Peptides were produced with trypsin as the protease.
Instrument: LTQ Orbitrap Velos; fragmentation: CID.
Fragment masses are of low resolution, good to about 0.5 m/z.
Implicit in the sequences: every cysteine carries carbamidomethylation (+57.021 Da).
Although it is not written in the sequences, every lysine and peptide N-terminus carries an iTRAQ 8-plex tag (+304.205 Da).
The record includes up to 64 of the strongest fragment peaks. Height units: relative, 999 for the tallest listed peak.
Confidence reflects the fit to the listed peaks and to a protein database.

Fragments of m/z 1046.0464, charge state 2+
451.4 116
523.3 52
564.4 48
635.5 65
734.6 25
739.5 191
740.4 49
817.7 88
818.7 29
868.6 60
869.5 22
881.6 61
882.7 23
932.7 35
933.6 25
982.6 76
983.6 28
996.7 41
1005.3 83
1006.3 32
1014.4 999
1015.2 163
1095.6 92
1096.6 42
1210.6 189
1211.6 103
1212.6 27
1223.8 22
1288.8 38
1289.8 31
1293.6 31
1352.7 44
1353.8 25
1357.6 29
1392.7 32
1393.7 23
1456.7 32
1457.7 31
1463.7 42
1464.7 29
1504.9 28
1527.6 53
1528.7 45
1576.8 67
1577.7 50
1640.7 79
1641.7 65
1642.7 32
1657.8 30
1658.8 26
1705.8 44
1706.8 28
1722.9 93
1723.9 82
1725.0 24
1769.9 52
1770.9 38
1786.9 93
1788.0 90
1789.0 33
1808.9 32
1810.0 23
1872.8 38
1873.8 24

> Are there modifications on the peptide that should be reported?
Yes, this peptide carries dioxidation on W1 and oxidation on M8.

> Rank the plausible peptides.
W[Dioxidation]TDENIDM[Oxidation]VALK
Confidence: 0.90

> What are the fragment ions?
451.4 is y1+, 564.4 is y2+, 635.5 is y3+, 734.6 is y4+, 881.6 is y5+, 996.7 is y6+, 1223.8 is y8+, 1352.7 is y9+, 523.3 is b1+, 739.5 is b3+, 868.6 is b4+, 982.6 is b5+, 1095.6 is b6+, 1210.6 is b7+, 1357.6 is b8+, 1456.7 is b9+, 1527.6 is b10+, 1640.7 is b11+, 740.4 is b3+ isotope, 869.5 is b4+ isotope, 882.7 is y5+ isotope, 983.6 is b5+ isotope, 1096.6 is b6+ isotope, 1211.6 is b7+ isotope, 1353.8 is y9+ isotope, 1457.7 is b9+ isotope, 1528.7 is b10+ isotope, 1641.7 is b11+ isotope